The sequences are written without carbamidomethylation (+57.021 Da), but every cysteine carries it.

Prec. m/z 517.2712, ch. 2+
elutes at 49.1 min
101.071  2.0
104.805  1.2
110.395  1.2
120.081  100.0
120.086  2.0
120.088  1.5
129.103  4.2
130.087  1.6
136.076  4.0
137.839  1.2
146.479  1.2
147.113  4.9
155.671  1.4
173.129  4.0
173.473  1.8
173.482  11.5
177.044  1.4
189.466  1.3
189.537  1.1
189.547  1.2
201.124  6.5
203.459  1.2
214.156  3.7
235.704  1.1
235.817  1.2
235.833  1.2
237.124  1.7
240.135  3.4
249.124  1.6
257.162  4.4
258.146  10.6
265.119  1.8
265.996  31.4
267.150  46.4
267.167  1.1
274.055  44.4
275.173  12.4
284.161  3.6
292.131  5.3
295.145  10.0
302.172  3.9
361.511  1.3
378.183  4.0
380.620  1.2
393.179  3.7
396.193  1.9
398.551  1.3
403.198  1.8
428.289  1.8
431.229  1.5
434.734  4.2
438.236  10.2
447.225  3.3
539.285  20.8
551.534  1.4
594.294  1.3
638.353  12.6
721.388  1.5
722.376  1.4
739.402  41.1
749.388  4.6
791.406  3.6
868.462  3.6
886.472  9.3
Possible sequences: {"FFTVTYQK": "99%"}
Mods: none
Precursor mass error: -0.2 ppm
Explained intensity: 71%
Backbone bonds with an ion: 7 of 7
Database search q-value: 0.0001
Source protein: Phosphonate ABC transporter, periplasmic phosphonate-binding protein, putative (DVU_1937, Q72AQ5)
Species: Nitratidesulfovibrio vulgaris
Observed mass: 1032.528 Da
Peak assignments: 101.071 -> Imm-Q | 120.081 -> Imm-F | 129.103 -> y1-H2O | 130.087 -> y1-NH3 | 136.076 -> Imm-Y | 147.113 -> y1 | 173.129 -> internal TV-CO | 201.124 -> internal TV | 237.124 -> internal TY-CO | 249.124 -> internal FT | 257.162 -> y2-H2O | 258.146 -> y2-NH3 | 265.119 -> internal TY | 267.150 -> a2 | 275.173 -> y2 | 284.161 -> internal TVT-H2O | 292.131 -> internal YQ | 295.145 -> b2 | 302.172 -> internal TVT | 378.183 -> b3-H2O | 393.179 -> internal TYQ | 396.193 -> b3 | 434.734 -> y7-H2O(2+) | 438.236 -> y3 | 539.285 -> y4 | 638.353 -> y5 | 721.388 -> y6-H2O | 722.376 -> y6-NH3 | 739.402 -> y6 | 868.462 -> y7-H2O | 886.472 -> y7

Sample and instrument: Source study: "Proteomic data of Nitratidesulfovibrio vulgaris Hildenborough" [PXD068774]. Species sampled: Nitratidesulfovibrio vulgaris str. Hildenborough. Experimental condition: strain: Hildenborough DSM 644; material: whole cell pellet; treatment: no sulfamethoxazole; dose: 0 µM; medium: hydrogen, acetate, sulfate; time: day 31, late stationary phase; extract: tryptic digest of crude extract. Enzymatic digestion was performed using trypsin. Mass spectrometer: Orbitrap Fusion. Fragmentation method: HCD.